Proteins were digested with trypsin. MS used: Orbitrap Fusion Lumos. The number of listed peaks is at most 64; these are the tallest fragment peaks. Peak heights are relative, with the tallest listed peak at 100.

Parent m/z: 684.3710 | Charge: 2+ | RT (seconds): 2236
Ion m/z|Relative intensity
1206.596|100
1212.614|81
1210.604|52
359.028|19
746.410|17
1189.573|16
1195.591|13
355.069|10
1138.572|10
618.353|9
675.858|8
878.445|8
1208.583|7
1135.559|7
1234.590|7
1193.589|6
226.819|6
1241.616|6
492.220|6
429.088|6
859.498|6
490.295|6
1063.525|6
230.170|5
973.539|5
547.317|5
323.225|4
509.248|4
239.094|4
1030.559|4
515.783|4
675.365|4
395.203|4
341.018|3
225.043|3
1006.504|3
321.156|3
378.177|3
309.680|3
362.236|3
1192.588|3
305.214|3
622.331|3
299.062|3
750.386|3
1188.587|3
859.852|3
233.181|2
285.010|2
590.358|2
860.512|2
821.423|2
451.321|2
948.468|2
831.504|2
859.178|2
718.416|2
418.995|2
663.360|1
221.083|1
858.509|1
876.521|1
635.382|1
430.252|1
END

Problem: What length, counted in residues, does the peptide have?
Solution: Peptide length = 10 residues.

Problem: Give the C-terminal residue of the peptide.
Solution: The residue is arginine (R).

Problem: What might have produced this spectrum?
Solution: [+304.2071]-GQGAQLNGYR
Conf.: 99%

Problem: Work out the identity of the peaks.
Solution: 305.214 [cleaved tag], 321.156 [y2-NH3], 362.236 [b1], 378.177 [y3-NH3], 395.203 [y3], 490.295 [b2], 492.220 [y4-NH3], 509.248 [y4], 547.317 [b3], 590.358 [a4], 618.353 [b4], 622.331 [y5], 675.365 [parent-H2O 2+], 675.858 [parent-NH3 2+], 718.416 [a5], 746.410 [b5], 750.386 [y6], 821.423 [y7], 831.504 [a6], 859.498 [b6], 878.445 [y8], 973.539 [b7], 1006.504 [y9], 1030.559 [b8]

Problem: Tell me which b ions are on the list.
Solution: b1, b2, b3, b4, b5, b6, b7 and b8.

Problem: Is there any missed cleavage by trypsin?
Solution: None.